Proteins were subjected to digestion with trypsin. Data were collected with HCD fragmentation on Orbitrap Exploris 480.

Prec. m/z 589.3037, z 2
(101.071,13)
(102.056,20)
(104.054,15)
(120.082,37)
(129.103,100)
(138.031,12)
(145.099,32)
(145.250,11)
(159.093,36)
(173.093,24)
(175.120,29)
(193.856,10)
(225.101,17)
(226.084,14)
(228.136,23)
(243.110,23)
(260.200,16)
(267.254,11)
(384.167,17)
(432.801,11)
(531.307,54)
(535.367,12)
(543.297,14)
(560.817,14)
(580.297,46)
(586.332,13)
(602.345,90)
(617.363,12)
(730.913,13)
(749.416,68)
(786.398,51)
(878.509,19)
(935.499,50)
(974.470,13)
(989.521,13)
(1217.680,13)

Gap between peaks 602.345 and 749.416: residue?
It works out to 147.071, which fits phenylalanine (F) (residue mass 147.068).

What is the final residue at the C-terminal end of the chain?
Arginine, R.

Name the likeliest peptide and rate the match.
- QNWFAGWLR (prob. 99%)

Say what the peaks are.
a1 101.071
imm F 120.082
imm W 159.093
y1 175.120
b2-H2O 225.101
b2-NH3 226.084
b2 243.110
y4 531.307
prec-H2O^2+ 580.297
y5 602.345
y6 749.416
y7 935.499

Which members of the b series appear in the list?
b2.

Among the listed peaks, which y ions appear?
y1, y4, y5, y6 and y7.